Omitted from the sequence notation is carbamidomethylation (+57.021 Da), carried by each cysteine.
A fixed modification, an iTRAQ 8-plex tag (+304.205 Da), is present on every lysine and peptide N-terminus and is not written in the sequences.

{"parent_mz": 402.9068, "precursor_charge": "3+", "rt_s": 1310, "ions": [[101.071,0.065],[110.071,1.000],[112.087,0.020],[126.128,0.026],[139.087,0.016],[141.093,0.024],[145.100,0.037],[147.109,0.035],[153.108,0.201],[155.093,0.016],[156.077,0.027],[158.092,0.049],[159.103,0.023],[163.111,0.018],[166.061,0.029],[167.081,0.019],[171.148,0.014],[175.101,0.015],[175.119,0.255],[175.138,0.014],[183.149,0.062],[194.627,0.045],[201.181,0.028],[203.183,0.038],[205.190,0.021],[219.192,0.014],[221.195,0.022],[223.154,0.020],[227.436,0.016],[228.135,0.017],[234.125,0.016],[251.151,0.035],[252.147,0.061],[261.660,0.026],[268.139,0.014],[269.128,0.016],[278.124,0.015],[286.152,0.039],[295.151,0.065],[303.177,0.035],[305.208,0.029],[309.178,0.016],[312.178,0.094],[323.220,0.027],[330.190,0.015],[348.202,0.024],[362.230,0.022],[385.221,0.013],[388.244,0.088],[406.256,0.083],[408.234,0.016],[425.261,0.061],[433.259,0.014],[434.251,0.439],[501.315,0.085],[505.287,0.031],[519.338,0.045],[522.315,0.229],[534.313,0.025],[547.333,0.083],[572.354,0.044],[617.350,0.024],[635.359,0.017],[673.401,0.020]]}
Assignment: TQTAVVQR (confidence 0.98)
Calculated monoisotopic mass: 1205.7035 Da
Error: -4.1 ppm
Share of listed intensity explained: 19%
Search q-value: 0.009
Order not shown by the fragments: none
Interpreted peaks:
101.071 Q immonium
112.087 R-NH3 immonium
158.092 y1-NH3
175.119 y1
286.152 y2-NH3
303.177 y2
385.221 y3-NH3
406.256 b1
501.315 y4
534.313 b2
572.354 y5
617.350 b3-H2O
635.359 b3
673.401 y6

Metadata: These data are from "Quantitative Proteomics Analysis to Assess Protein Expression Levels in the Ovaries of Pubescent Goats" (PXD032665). The sample comes from Capra hircus. Sample details: strain: Anhui white goat; material: ovary; itraq mix: prepubertal and pubertal ovaries. The digest was prepared with trypsin. The measurements were made on Q Exactive HF.